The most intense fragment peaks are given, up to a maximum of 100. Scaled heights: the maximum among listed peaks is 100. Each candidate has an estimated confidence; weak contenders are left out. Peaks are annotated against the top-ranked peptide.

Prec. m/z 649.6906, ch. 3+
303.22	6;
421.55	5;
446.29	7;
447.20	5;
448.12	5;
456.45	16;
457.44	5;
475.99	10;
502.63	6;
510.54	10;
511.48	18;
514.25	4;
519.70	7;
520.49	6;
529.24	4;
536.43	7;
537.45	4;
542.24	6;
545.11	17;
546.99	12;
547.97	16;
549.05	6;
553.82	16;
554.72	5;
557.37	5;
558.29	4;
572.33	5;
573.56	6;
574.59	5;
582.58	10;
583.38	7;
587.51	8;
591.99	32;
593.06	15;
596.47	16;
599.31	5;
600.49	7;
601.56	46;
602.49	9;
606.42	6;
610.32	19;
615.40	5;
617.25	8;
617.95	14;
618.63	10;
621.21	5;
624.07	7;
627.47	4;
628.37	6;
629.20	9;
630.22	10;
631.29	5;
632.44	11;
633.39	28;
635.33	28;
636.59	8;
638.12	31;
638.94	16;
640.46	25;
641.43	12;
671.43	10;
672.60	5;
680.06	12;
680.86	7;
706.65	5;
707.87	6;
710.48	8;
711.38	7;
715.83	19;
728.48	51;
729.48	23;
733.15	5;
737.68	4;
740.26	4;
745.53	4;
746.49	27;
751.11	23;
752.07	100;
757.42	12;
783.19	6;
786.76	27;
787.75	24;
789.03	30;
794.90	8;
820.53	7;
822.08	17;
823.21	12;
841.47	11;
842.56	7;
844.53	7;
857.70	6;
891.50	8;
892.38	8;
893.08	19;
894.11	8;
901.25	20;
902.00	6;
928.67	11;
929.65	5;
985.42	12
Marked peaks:
456.45: y_4
457.44: y_4 isotope
510.54: b_9++
553.82: b_10++
557.37: y_5
601.56: b_11-H2O++
610.32: b_11++
671.43: y_6
672.60: y_6 isotope
728.48: y_7
729.48: y_7 isotope
746.49: b_14++
820.53: b_7
841.47: y_8
842.56: y_8 isotope
891.50: b_8
901.25: b_17++
928.67: y_9
929.65: y_9 isotope
Best candidate: SRIYADNAQSIGNTPLVK 99%
Elemental formula: C84H139N25O28; Precursor error: +14.3 ppm; Share of listed intensity explained: 24%; Bond coverage: 9 of 17; Observed mass: 1946.050 Da; Residues the ladder does not order: S1-N7, P15-V17

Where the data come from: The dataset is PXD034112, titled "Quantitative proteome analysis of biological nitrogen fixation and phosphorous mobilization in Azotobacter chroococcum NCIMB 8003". Conditions of this sample: organism: Azotobacter chroococcum; strain: NCIMB 8003; material: cells. Digestion: trypsin. The instrument in this experiment was Orbitrap Fusion; ions were fragmented by CID. The fragment scans are low resolution (about ±0.5 m/z).